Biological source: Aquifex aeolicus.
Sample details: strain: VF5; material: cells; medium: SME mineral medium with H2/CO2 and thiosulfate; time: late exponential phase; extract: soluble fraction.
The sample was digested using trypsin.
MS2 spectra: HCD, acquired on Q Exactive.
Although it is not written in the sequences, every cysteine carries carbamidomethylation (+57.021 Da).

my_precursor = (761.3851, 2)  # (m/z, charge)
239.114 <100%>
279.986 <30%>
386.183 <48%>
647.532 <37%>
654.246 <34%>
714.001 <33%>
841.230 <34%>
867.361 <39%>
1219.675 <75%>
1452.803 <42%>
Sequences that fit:
1) THFM(ox)EITETGLVK (0.60)
Precursor neutral mass: 1520.756 Da
Ions assigned: 239.114 is b2, 386.183 is b3